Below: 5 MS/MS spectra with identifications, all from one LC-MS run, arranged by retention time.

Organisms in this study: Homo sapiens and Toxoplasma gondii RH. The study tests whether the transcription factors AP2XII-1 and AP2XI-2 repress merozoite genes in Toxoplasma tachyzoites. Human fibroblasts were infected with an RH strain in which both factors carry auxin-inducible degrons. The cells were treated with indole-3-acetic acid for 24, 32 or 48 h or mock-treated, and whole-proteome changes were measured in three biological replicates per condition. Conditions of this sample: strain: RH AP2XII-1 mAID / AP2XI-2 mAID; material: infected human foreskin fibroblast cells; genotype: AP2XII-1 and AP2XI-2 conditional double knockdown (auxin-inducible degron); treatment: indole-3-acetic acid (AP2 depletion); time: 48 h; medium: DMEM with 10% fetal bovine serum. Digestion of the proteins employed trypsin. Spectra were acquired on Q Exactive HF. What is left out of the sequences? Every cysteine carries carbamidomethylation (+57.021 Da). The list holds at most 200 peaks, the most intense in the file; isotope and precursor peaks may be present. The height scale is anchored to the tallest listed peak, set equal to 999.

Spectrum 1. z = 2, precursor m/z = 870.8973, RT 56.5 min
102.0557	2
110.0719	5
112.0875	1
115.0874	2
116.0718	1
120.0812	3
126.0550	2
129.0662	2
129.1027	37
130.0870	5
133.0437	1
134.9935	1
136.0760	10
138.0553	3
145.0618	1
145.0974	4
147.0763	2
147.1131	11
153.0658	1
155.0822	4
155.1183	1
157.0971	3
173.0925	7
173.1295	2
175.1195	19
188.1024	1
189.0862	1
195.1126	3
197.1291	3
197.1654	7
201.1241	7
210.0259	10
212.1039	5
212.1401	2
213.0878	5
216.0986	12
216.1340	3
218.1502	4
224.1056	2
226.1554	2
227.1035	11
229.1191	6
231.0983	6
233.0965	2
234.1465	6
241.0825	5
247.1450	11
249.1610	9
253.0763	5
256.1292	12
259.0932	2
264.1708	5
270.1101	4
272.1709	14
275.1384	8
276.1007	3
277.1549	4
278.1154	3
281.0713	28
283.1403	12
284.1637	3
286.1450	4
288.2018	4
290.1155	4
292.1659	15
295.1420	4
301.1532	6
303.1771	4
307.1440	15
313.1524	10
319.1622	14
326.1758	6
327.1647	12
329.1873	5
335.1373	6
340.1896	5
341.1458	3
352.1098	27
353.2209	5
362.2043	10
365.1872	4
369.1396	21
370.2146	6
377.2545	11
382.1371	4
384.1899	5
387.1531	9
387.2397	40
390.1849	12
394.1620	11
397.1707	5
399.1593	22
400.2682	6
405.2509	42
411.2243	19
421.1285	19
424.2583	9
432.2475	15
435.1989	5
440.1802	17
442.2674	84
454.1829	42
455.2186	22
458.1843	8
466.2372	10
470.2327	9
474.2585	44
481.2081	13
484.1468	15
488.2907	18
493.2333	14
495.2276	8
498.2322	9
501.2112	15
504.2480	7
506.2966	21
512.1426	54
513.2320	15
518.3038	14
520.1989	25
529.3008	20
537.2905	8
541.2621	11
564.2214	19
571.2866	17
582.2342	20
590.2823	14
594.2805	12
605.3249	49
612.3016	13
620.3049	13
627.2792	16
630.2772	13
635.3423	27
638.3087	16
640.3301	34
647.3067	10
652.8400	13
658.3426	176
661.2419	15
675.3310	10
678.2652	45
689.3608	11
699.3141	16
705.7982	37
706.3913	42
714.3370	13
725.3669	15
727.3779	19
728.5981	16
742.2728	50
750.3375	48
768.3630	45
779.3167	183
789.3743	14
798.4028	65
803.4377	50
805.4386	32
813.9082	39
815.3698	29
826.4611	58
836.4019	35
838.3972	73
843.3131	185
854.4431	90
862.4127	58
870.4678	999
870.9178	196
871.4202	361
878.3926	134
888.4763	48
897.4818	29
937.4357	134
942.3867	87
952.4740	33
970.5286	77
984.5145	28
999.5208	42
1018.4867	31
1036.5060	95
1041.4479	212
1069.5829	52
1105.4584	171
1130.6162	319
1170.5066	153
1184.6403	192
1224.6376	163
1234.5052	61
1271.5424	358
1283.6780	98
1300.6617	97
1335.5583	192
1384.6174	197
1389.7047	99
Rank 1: KYITEYVTCQM[Oxidation]CK as its M+1 isotope (prob. 99%)
Peak identities: 102.0557 imm(E), 129.1027 y1-H2O, 130.0870 y1-NH3, 133.0437 imm(C(cam)), 136.0760 imm(Y), 147.1131 y1, 264.1708 a2, 275.1384 b2-NH3, 290.1155 y2-NH3, 292.1659 b2, 307.1440 y2, 377.2545 a3, 387.2397 b3-H2O, 390.1849 y3-CH4SO, 405.2509 b3, 454.1829 y3, 488.2907 b4-H2O, 506.2966 b4, 582.2342 y4, 635.3423 b5, 742.2728 y5, 779.3167 y6-CH4SO, 798.4028 b6, 838.3972 prec-CH4SO++, 843.3131 y6, 878.3926 y7-CH4SO, 897.4818 b7, 942.3867 y7, 1041.4479 y8-CH4SO, 1105.4584 y8, 1234.5052 y9, 1271.5424 y10-CH4SO, 1335.5583 y10

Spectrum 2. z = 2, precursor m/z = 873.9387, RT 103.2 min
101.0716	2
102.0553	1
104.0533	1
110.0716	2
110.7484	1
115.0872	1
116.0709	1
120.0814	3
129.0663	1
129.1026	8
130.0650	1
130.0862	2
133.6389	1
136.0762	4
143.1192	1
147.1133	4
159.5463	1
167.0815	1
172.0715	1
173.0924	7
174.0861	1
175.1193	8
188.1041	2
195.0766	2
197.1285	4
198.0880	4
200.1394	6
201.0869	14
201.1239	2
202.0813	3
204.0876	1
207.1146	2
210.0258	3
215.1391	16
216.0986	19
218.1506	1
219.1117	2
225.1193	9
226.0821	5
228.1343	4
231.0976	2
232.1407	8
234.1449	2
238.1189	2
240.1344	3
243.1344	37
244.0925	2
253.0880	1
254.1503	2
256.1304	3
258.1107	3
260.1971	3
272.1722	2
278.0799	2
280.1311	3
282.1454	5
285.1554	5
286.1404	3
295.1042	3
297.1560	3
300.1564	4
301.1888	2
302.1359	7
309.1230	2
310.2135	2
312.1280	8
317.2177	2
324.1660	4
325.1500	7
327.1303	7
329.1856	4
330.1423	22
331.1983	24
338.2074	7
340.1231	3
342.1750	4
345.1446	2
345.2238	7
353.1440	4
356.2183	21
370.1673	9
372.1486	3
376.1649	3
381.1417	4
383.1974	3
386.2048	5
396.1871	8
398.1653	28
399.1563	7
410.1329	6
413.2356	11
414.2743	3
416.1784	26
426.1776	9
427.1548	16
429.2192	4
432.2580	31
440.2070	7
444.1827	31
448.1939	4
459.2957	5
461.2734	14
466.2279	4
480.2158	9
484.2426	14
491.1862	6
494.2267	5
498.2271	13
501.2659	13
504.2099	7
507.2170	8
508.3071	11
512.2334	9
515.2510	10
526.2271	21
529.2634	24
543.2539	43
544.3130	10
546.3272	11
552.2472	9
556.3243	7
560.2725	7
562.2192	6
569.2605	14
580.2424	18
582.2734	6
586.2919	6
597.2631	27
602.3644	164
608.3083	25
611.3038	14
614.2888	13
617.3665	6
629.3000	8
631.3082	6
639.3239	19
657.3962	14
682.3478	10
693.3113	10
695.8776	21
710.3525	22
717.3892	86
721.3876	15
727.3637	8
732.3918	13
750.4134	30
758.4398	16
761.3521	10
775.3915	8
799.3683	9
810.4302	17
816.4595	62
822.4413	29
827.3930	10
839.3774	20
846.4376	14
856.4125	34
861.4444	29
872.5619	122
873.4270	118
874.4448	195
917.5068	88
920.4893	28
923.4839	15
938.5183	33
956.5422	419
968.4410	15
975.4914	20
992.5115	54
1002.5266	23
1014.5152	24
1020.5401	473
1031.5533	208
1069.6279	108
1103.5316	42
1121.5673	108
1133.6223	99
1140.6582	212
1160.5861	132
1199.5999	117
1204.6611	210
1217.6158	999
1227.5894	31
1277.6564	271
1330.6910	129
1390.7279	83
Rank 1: AETNIGENTVDGLSLGR as its M+1 isotope (prob. 99%)
Peak identities: 102.0553 imm(E), 173.0924 a2, 175.1193 y1, 188.1041 int(TN-CO), 198.0880 int(TN-H2O), 200.1394 int(NI-CO), 201.0869 b2, 201.1239 int(TV), 216.0986 int(TN), 226.0821 int(EN-H2O), 228.1343 int(NI), 231.0976 int(ET), 232.1407 y2, 244.0925 int(EN), 282.1454 int(IGE-H2O), 285.1554 int(NIG), 286.1404 int(DGL), 300.1564 int(IGE), 302.1359 b3, 329.1856 int(TNI), 345.2238 y3, 386.2048 int(TNIG), 398.1653 b4-H2O, 399.1563 b4-NH3, 416.1784 b4, 432.2580 y4, 501.2659 a5, 512.2334 b5-NH3, 529.2634 b5, 569.2605 b6-NH3, 602.3644 y6, 717.3892 y7, 816.4595 y8, 917.5068 y9, 1014.5152 y10-NH3, 1031.5533 y10, 1160.5861 y11, 1199.5999 y12-H2O, 1217.6158 y12, 1330.6910 y13

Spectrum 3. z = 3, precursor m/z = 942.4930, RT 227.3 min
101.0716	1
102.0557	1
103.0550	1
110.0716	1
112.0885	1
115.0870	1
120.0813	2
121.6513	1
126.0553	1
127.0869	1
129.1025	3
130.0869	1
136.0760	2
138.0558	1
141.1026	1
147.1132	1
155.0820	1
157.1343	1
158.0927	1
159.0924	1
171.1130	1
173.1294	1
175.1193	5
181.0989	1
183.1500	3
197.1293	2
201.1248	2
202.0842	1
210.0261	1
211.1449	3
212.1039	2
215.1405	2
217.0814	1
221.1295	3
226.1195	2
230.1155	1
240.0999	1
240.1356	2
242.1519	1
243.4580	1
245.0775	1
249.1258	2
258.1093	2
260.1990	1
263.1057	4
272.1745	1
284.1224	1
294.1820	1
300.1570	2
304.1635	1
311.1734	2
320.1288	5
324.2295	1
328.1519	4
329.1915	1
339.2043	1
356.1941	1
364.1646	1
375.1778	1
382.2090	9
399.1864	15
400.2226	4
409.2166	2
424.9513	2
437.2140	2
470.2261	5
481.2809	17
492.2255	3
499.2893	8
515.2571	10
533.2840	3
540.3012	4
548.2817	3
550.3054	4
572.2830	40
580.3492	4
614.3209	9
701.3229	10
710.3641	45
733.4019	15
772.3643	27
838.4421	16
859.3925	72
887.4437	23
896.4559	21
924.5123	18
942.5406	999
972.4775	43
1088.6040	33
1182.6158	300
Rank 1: AVQTVVLAGGGEQTSMLPLLSAEGPQDR as its M+1 isotope (prob. 90%)
Peak identities: 101.0716 imm(Q), 102.0557 imm(E), 112.0885 imm(R-NH3), 127.0869 int(GP-CO), 155.0820 int(GP), 158.0927 y1-NH3, 171.1130 b2, 173.1294 int(TV-CO), 175.1193 y1, 183.1500 int(LP-CO), 201.1248 int(TV), 211.1449 int(LP), 212.1039 int(QT-H2O), 226.1195 int(PQ), 230.1155 int(QT), 240.0999 int(EQ-H2O), 242.1519 int(LAG), 249.1258 y4-H2O++, 258.1093 int(EQ), 284.1224 int(EGP), 320.1288 int(TSM), 324.2295 int(LPL), 382.2090 b4-H2O, 400.2226 b4, 481.2809 b5-H2O, 499.2893 b5, 515.2571 y4, 572.2830 y5, 580.3492 b6-H2O, 701.3229 y6, 772.3643 y7, 859.3925 y8, 972.4775 y9, 1182.6158 y11

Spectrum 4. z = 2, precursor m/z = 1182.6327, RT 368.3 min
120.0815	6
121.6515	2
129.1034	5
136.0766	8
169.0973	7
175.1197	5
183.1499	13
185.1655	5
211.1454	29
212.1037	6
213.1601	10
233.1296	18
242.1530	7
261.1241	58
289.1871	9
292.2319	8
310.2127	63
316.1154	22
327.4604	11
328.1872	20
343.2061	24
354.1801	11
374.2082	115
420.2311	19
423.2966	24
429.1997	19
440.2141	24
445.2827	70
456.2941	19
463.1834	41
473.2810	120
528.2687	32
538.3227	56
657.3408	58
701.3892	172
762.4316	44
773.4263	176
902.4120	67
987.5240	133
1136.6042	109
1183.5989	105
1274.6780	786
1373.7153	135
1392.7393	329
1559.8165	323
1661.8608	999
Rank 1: YPLVIDPAGQATNFLTQLMAAK as its M+2 isotope (prob. 90%)
Peak identities: 120.0815 imm(F), 129.1034 y1-H2O, 136.0766 imm(Y), 233.1296 a2, 261.1241 b2, 289.1871 y3, 310.2127 int(PLV), 328.1872 int(VID), 354.1801 int(PAGQ), 374.2082 b3, 420.2311 y4, 423.2966 int(PLVI), 445.2827 a4, 473.2810 b4, 538.3227 int(PLVID), 701.3892 b6, 762.4316 y7, 1136.6042 y10, 1661.8608 y16

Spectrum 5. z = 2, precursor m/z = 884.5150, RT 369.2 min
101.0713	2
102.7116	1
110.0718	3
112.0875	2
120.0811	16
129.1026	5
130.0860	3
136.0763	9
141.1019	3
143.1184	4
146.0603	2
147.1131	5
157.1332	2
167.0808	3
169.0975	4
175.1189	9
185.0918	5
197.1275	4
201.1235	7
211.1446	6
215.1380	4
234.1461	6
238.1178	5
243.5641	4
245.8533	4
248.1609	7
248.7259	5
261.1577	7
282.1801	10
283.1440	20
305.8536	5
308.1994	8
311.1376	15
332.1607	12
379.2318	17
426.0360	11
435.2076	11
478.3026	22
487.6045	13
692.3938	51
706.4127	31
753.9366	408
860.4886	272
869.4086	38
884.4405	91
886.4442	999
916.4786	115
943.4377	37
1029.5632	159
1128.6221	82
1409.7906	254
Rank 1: LFPPLAVLDILQQGSR as its M+1 isotope (prob. 90%)
Peak identities: 101.0713 imm(Q), 112.0875 imm(R-NH3), 120.0811 imm(F), 175.1189 y1, 261.1577 b2, 282.1801 int(PLA), 379.2318 int(PPLA), 478.3026 int(PPLAV), 753.9366 y14++, 916.4786 y8, 1029.5632 y9, 1128.6221 y10, 1409.7906 y13